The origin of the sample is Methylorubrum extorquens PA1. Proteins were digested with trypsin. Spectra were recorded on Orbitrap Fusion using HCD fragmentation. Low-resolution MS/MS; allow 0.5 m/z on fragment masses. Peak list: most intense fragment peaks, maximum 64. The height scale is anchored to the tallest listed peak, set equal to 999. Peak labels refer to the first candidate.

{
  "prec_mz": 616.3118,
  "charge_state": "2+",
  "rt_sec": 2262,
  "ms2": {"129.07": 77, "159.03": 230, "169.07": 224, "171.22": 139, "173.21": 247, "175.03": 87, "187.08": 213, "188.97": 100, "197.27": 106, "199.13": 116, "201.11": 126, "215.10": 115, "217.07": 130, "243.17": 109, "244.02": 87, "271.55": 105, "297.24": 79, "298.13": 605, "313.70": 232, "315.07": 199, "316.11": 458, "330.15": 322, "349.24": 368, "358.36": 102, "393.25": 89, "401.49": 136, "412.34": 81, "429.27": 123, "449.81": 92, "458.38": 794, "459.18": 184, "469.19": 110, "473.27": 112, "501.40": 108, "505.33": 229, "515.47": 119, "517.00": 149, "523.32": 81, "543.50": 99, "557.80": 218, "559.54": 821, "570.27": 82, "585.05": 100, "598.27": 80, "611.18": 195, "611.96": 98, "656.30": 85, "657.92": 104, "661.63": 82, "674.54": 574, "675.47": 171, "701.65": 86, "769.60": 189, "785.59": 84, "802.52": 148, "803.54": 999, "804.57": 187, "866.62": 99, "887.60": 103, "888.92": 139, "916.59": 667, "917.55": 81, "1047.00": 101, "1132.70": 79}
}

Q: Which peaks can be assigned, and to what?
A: 169.07: b2-H2O, 175.03: y1, 187.08: b2, 298.13: b3-H2O, 316.11: b3, 401.49: a4, 429.27: b4, 458.38: y4, 523.32: y9^2+, 559.54: y5, 674.54: y6, 675.47: y6 isotope, 803.54: y7, 804.57: y7 isotope, 916.59: y8, 917.55: y8 isotope, 1132.70: y10

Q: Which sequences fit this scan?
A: VSELEDTPSVR - 0.99

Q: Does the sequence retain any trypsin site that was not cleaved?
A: No, none.

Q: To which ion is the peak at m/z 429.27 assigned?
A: The identity of the m/z 429.27 peak is b4: the first 4 residues (VSEL), charge 1+.